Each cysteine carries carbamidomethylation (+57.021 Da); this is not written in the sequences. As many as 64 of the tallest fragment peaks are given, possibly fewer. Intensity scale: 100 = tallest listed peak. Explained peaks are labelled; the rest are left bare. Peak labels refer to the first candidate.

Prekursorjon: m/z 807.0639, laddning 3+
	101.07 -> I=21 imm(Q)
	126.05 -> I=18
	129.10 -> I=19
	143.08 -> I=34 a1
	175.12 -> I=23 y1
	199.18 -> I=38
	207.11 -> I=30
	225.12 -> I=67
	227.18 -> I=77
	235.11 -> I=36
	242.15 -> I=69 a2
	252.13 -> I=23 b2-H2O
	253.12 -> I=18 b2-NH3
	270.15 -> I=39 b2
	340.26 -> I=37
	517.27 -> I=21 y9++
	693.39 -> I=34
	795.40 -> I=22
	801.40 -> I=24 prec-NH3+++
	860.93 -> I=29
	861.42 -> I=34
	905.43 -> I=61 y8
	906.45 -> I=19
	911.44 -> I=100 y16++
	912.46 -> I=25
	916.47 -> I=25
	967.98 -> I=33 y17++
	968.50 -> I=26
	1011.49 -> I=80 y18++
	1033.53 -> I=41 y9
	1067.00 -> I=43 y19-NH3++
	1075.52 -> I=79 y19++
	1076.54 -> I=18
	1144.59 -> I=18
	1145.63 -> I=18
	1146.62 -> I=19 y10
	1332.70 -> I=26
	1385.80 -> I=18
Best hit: (+42.01)-QVQSLTCEVDALKGTNESLER
Confidence: 90%
Modified residues: acetylation on the N-terminus
Theoretical neutral mass: 2418.1697 Da
Matched intensity: 53%
Taxon: Homo sapiens
Precursor neutral mass: 2418.170 Da
Residues whose order the peaks leave open: Q1-V2, T6-A11, G14-E20

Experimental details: The sample under study is from Homo sapiens. The peptides come from proteins digested with trypsin. Fragmentation was carried out by HCD.